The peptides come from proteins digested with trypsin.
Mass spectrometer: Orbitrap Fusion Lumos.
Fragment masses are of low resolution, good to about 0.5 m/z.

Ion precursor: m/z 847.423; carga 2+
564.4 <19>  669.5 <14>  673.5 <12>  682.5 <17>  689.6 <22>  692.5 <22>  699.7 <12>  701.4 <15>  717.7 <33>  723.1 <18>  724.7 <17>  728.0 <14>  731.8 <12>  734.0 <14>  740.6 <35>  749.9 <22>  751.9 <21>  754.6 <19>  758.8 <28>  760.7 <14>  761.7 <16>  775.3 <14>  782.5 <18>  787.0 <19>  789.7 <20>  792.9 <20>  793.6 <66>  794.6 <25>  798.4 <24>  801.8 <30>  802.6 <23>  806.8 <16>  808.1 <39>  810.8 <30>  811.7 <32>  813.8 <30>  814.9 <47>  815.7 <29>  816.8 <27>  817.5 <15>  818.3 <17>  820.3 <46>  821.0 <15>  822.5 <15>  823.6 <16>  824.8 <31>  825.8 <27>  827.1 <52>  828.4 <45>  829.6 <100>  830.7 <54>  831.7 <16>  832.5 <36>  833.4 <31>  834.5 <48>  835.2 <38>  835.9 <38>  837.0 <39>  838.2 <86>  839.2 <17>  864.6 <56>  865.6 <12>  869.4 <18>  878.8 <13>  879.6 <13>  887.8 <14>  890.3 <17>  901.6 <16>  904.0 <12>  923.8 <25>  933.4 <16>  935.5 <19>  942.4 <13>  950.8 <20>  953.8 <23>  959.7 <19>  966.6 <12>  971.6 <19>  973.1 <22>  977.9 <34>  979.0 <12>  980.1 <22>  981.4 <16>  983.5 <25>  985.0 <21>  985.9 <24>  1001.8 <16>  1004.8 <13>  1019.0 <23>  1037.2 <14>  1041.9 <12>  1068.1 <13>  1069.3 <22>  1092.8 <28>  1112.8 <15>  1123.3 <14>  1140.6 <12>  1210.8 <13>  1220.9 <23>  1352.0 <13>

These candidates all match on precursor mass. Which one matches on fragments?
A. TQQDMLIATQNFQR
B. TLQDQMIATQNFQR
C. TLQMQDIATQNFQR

Final answer: C, TLQMQDIATQNFQR.

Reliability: very strong
Peak labels: 564.4 -> y4, 692.5 -> y5 +Q, 793.6 -> y6 +T, 864.6 -> y7 +A, 977.9 -> y8 +I, 1092.8 -> y9 +D, 1220.9 -> y10 +Q, 1352.0 -> y11 +M, 740.6 -> y12(2+) +Q, 717.7 -> b6, 901.6 -> b8 +IA, 699.7 -> b6-18, 1112.8 -> b10-18, 689.6 -> a6, 794.6 -> y6+i, 865.6 -> y7+i, 979.0 -> y8+i